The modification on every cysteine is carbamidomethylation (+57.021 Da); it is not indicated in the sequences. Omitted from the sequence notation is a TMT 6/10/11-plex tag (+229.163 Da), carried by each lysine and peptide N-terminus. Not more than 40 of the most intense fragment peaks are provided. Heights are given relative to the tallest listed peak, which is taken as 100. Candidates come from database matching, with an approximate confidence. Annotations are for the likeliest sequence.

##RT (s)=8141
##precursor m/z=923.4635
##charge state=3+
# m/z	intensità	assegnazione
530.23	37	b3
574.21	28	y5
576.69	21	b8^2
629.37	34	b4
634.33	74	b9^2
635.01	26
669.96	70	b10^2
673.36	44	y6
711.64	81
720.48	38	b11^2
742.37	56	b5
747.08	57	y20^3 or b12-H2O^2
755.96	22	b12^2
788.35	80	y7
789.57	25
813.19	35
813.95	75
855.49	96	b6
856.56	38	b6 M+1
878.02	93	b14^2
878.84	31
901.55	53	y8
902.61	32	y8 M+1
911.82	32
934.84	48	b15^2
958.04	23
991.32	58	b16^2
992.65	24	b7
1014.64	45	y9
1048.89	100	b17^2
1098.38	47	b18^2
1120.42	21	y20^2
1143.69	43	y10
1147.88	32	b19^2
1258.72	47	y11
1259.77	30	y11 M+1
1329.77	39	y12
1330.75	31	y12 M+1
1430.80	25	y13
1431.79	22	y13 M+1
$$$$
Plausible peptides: {"NADVILHCDATADELIDVVEGNR": "99%"}
Formula: C113[13C]4H191N32[15N]O42S
Error: +1.3 ppm
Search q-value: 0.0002
Residues whose order the peaks leave open: N1-D3, E20-R23

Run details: organism=Paratrimastix pyriformis. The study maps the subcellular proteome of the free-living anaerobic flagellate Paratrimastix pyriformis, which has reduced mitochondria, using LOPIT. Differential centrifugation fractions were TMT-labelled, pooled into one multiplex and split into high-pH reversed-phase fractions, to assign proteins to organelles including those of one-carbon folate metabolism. Experimental condition: material: cells; tmt channels: differential centrifugation subcellular fractions (LOPIT). Digestion of the proteins employed trypsin. Mass spectrometer: Orbitrap Fusion. Fragmentation method: CID. Low-resolution MS/MS; allow 0.5 m/z on fragment masses.